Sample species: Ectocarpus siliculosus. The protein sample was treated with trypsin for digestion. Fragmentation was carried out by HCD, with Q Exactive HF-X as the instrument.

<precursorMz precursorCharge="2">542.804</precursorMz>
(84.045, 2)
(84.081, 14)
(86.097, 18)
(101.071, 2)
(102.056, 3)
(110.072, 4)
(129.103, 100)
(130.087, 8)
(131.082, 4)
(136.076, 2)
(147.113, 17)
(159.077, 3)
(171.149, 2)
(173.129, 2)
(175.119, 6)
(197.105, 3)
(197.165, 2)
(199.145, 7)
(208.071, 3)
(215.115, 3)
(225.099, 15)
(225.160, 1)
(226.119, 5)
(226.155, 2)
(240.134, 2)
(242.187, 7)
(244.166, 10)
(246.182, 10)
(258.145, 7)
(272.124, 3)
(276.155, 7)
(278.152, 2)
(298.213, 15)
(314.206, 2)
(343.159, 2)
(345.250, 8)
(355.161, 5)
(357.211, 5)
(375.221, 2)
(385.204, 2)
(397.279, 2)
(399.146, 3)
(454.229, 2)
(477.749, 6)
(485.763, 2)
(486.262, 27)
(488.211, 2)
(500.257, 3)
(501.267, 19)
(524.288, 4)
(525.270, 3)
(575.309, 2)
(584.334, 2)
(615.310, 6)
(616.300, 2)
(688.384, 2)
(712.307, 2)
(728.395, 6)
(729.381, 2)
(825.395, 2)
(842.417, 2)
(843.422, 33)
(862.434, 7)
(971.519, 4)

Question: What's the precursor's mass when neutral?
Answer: First m/z − 1.00728, then × 2: 1083.593 Da.

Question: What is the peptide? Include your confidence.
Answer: IKDLNPQQ[Deamidated]K (fairly high)

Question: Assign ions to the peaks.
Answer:
mz,ion
84.05,Q-NH3 immonium
84.08,K-NH3 immonium
86.10,L/I immonium
101.07,Q immonium
129.10,y1-H2O
130.09,y1-NH3
147.11,y1
225.16,b2-NH3
242.19,b2
258.15,y2-H2O
276.16,y2
343.16,int. DLN
355.16,int. PQQ[Deamidated]
357.21,b3
477.75,y8-NH3²⁺
486.26,y8²⁺
501.27,y4
615.31,y5
728.40,y6
843.42,y7
971.52,y8

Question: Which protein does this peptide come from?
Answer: Uncharacterized protein (Esi_0020_0174, D8LI04), residues 110 to 118.

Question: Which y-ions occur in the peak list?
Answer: y1, y2, y4, y5, y6, y7 and y8.

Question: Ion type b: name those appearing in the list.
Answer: b2 and b3.

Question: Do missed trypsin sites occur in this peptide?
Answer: 1, C-terminal to K2.